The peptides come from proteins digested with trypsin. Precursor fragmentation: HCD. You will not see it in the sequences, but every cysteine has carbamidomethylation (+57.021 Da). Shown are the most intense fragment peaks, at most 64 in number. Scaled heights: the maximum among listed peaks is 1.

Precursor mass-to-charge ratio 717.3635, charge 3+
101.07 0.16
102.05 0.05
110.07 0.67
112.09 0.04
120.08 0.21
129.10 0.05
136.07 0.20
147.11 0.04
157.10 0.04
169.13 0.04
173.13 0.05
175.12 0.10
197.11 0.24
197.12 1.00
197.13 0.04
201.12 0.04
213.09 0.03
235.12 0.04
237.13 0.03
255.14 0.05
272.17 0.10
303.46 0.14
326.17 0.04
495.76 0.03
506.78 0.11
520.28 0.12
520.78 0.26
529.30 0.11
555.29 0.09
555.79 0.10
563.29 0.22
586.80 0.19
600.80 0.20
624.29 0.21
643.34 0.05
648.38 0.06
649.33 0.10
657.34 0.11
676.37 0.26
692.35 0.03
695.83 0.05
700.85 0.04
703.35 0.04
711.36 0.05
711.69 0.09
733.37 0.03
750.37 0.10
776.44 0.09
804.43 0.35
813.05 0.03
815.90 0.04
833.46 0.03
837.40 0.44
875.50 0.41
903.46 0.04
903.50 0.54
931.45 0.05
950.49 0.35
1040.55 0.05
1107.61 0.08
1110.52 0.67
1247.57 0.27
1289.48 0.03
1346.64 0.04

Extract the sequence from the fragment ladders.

With a charge of 3+, the precursor at m/z 717.3635 amounts to 2149.069 Da as a neutral molecule.

Starting from water plus a proton (19.018), the y series reads from the C-terminus:
y1 175.12: +156.10 = R
y2 272.17: +97.05 = P
y4 520.28: +248.11 = a gap that could be F + T
y5 649.33: +129.05 = E
y6 750.37: +101.04 = T
y7 837.40: +87.03 = S
y8 950.49: +113.09 = L/I
y9 1110.52: +160.03 = C(+57.02)
y10 1247.57: +137.05 = H
y11 1346.64: +99.07 = V
Subtract the last y ion from the whole peptide (MH+): 803.44 = a gap of unknown composition

b series (read from the N-terminus; start 1.007, a proton):
b 563.29: +562.28 = a gap of unknown composition
b 676.37: +113.08 = L/I
b 804.43: +128.06 = Q
b 903.50: +99.07 = V
b 1040.55: +137.05 = H

Result: (562.28 Da)LQVHCLSTE(248.11 Da)PR, incomplete where a mass is shown. L stands for leucine or isoleucine, which have the same mass.

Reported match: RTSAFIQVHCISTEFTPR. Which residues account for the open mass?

The gap of 562.28 is RTSAF, calculated 562.286.
The gap of 248.11 is FT, calculated 248.116.
Total: 2149.074 Da calculated, 2149.069 Da from the precursor.

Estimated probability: 99%
What each peak is: 101.07 -> immonium Q, 102.05 -> immonium E, 110.07 -> immonium H, 112.09 -> immonium R-NH3, 120.08 -> immonium F, 173.13 -> IS-CO internal, 175.12 -> y1, 201.12 -> IS internal, 237.13 -> VH internal, 255.14 -> y2-NH3, 272.17 -> y2, 520.28 -> y4, 520.78 -> b9++, 563.29 -> b5, 600.80 -> b10++, 624.29 -> y10++, 648.38 -> a6, 649.33 -> y5, 657.34 -> b11++, 676.37 -> b6, 700.85 -> b12++, 711.36 -> p-H2O+++, 711.69 -> p-NH3+++, 750.37 -> y6, 776.44 -> a7, 804.43 -> b7, 815.90 -> b14++, 837.40 -> y7, 875.50 -> a8, 903.50 -> b8, 950.49 -> y8, 1040.55 -> b9, 1110.52 -> y9, 1247.57 -> y10, 1346.64 -> y11